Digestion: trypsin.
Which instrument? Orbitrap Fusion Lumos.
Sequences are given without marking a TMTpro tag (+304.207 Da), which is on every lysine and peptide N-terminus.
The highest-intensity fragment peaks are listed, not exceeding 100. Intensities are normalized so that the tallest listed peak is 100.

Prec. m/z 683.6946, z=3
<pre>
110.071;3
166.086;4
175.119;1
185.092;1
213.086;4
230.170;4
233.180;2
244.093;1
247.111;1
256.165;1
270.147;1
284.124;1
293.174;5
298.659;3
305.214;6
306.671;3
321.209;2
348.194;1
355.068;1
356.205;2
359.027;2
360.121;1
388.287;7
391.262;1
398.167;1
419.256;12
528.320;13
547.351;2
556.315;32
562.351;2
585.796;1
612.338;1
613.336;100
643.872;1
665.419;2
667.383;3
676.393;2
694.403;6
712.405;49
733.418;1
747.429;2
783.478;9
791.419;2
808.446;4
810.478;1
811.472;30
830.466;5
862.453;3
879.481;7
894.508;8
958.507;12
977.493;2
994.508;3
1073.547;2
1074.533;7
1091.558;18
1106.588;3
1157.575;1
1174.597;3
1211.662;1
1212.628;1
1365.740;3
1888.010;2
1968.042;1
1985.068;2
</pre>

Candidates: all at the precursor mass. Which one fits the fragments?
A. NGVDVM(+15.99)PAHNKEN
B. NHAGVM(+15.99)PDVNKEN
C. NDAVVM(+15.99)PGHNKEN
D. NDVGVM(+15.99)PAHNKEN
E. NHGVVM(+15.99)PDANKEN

Best fit: E
Matched b and y fragment ions: 3 for A, 4 for B, 3 for C, 3 for D and 12 for E.

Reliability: almost certain, 99%
Fragment ions:
m/z 694.403: y3
m/z 808.446: y4
m/z 879.481: y5
m/z 994.508: y6
m/z 1091.558: y7
m/z 419.256: b1
m/z 556.315: b2
m/z 613.336: b3
m/z 712.405: b4
m/z 811.472: b5
m/z 958.507: b6
m/z 585.796: b8²⁺
m/z 244.093: y2-H2O
m/z 676.393: y3-H2O
m/z 791.419: y4-NH3
m/z 862.453: y5-NH3
m/z 1073.547: y7-H2O
m/z 1074.533: y7-NH3
m/z 1174.597: y8-CH4SO
m/z 270.147: b2-NH3²⁺
m/z 298.659: b3-NH3²⁺
m/z 348.194: b4-NH3²⁺
m/z 894.508: b6-CH4SO
m/z 1106.588: b8-CH4SO
m/z 391.262: a1
m/z 528.320: a2
m/z 783.478: a5
m/z 185.092: int PD-CO
m/z 213.086: int PD
m/z 247.111: int VM(+15.99)
m/z 256.165: int GVV
m/z 284.124: int PDA
m/z 360.121: int M(+15.99)PD
m/z 398.167: int PDAN
m/z 547.351: int NK
m/z 562.351: int KE
m/z 733.418: int DANK
m/z 747.429: int ANKE
m/z 830.466: int PDANK
m/z 110.071: imm. H
m/z 305.214: intact tag